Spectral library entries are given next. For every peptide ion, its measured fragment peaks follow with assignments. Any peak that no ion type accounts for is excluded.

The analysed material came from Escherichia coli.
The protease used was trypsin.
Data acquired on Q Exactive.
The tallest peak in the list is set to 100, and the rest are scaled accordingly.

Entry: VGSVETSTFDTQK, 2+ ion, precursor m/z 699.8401
[101.071, 12] <imm. Q>
[102.055, 15] <imm. E>
[120.081, 12] <imm. F>
[129.102, 43] <a_2>
[130.086, 8] <y_1-NH3>
[145.060, 8] <int(GS)>
[147.113, 26] <y_1>
[157.097, 60] <b_2>
[159.113, 78] <int(SV-CO)>
[187.108, 30] <int(SV)>
[201.123, 13] <int(VE-CO)>
[226.118, 100] <b_3-H2O>
[229.118, 27] <int(VE)>
[244.129, 74] <b_3>
[258.145, 16] <y_2-NH3>
[275.171, 7] <y_2>
[325.186, 30] <b_4-H2O>
[373.172, 16] <int(GSVE)>
[376.219, 38] <y_3>
[491.247, 17] <y_4>
[638.317, 25] <y_5>
[739.363, 30] <y_6>
[826.392, 52] <y_7>
[927.441, 79] <y_8>
[1038.479, 24] <y_9-H2O>
[1056.482, 80] <y_9>
[1155.556, 13] <y_10>
Certainty: 99%

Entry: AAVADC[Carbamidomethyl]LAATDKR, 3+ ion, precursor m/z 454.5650
[115.087, 100] <a_2>
[133.043, 30] <imm. C(cam)>
[143.081, 65] <b_2>
[143.118, 51] <int(AV-CO)>
[171.112, 37] <int(AV)>
[175.119, 33] <y_1>
[187.071, 6] <int(AD)>
[242.150, 17] <b_3>
[246.127, 17] <int(C[Carbamidomethyl]L-CO)>
[274.122, 9] <int(C[Carbamidomethyl]L)>
[276.065, 21] <int(DC[Carbamidomethyl])>
[286.140, 9] <int(VAD)>
[303.213, 91] <y_2>
[347.102, 33] <int(ADC[Carbamidomethyl])>
[389.148, 7] <int(DC[Carbamidomethyl]L)>
[460.188, 7] <int(ADC[Carbamidomethyl]L)>
[519.289, 14] <y_4>
[590.325, 48] <y_5>
[661.362, 78] <y_6>
[774.445, 28] <y_7>
[934.476, 11] <y_8>
[1049.497, 9] <y_9>
Certainty: 99%

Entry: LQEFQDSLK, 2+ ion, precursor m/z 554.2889
[84.045, 5] <imm. E-H2O>
[84.081, 5] <imm. K-NH3>
[86.097, 100] <imm. L/I>
[101.071, 6] <imm. Q>
[102.055, 4] <imm. E>
[120.081, 9] <imm. F>
[129.102, 7] <y_1-H2O>
[130.086, 4] <y_1-NH3>
[147.113, 9] <y_1>
[214.155, 2] <a_2>
[225.123, 9] <b_2-NH3>
[242.149, 15] <b_2>
[244.092, 2] <int(QD)>
[258.108, 2] <int(QE)>
[260.197, 2] <y_2>
[276.133, 2] <int(FQ)>
[347.228, 7] <y_3>
[371.195, 2] <b_3>
[462.255, 5] <y_4>
[573.288, 2] <y_5-NH3>
[590.313, 3] <y_5>
[737.382, 7] <y_6>
[848.412, 3] <y_7-H2O>
[866.424, 15] <y_7>
[977.458, 6] <y_8-NH3>
[994.479, 2] <y_8>
Certainty: 99%